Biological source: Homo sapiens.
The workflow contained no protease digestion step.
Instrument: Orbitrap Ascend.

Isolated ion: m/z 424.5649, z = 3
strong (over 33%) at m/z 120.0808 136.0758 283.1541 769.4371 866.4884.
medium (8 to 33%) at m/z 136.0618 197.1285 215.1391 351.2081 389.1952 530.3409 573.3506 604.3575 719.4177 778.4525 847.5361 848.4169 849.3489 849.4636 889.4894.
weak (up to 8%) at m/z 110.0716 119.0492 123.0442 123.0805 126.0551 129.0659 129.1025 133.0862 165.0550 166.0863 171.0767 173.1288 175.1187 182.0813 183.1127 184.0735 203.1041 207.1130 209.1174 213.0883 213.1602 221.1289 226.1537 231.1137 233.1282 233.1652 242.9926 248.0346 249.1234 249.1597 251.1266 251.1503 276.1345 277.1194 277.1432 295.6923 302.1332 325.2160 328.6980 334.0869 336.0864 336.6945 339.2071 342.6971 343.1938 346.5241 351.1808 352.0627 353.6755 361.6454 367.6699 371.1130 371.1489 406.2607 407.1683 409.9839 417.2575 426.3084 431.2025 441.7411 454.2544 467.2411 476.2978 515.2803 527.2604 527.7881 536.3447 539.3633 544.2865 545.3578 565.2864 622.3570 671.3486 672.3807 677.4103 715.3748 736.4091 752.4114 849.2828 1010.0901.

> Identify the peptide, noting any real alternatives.
EIYPPKLHQF
ID confidence: 0.99

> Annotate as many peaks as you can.
110.0716: immonium H | 120.0808: immonium F | 136.0758: immonium Y | 166.0863: y1 | 215.1391: a2 | 226.1537: internal-PK | 251.1503: internal-LH | 276.1345: y2-H2O | 277.1194: y2-NH3 | 336.6945: y5²⁺ | 431.2025: y3 | 476.2978: internal-PKLH | 515.2803: y8²⁺ | 527.2604: y4-NH3 | 544.2865: y4 | 573.3506: internal-PPKLH | 604.3575: internal-PKLHQ | 672.3807: y5 | 752.4114: y6-NH3 | 769.4371: y6 | 849.4636: y7-NH3 | 866.4884: y7
Likely interfering peptide: ESFETFINKR [z=3] - 175.1187: y1 | 417.2575: y3 | 530.3409: y4 | 677.4103: y5 | 778.4525: y6